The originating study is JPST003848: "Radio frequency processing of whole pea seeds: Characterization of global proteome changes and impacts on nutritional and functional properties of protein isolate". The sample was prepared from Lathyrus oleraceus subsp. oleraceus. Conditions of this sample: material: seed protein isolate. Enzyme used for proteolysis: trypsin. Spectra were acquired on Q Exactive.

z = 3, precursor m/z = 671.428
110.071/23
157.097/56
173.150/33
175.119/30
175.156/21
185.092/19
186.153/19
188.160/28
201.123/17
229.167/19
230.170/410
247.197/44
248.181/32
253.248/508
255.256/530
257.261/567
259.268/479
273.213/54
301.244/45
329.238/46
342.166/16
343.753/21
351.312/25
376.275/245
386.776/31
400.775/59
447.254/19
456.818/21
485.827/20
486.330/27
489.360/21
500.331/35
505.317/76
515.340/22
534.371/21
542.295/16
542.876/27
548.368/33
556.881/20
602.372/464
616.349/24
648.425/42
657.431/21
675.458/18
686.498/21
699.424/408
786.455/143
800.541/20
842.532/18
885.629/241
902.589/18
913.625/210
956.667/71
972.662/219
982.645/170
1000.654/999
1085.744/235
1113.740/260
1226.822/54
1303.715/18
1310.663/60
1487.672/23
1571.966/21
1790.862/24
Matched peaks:
376.275 → y1
505.317 → y2
602.372 → y3
699.424 → y4
786.455 → y5
842.532 → y12^2+
329.238 → b1
686.498 → b2
343.753 → b2^2+
800.541 → b4
400.775 → b4^2+
913.625 → b5
1000.654 → b6
1113.740 → b7
1226.822 → b8
657.431 → b9^2+
982.645 → b6-H2O
548.368 → b7-H2O^2+
648.425 → b9-H2O^2+
301.244 → a1
885.629 → a5
972.662 → a6
1085.744 → a7
157.097 → int. SP-CO
185.092 → int. SP
201.123 → int. LS
230.170 → cleaved tag
Best hit: (+229.16)-VK(+229.16)GGLSIISPPEK(+229.16)
Conf.: 0.99
Cleavages seen: 11 of 12; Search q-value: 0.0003; Measured neutral mass: 2011.262 Da; Order taken from the database: none